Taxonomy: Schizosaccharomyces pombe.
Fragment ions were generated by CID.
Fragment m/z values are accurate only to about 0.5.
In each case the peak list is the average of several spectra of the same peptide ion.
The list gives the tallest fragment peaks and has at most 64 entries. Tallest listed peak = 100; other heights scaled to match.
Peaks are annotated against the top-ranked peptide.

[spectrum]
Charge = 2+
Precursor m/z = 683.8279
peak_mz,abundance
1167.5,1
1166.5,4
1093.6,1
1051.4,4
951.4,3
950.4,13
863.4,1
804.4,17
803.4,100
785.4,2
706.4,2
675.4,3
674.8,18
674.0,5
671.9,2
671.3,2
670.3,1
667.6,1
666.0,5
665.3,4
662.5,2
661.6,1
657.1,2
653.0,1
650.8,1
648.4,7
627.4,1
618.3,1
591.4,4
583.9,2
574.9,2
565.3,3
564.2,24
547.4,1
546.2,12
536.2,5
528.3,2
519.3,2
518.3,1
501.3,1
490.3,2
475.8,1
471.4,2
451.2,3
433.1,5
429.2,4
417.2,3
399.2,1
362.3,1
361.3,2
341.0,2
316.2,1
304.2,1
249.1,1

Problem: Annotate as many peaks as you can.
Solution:
361.3,y3
417.2,b4
536.2,a5
546.2,b5-H2O
564.2,b5
565.3,b5 iso1
591.4,y5
674.8,precursor-H2O++
803.4,y7
804.4,y7 iso1
950.4,y8
951.4,y8 iso1
1051.4,y9
1166.5,y10
1167.5,y10 iso1

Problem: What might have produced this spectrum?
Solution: ISDTFPDTESVR
Assignment confidence: 0.99
Other candidates: none in contention

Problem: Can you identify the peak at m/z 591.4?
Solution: The ion y5 gives the peak at m/z 591.4; it corresponds to the last 5 residues (TESVR), charge 1+.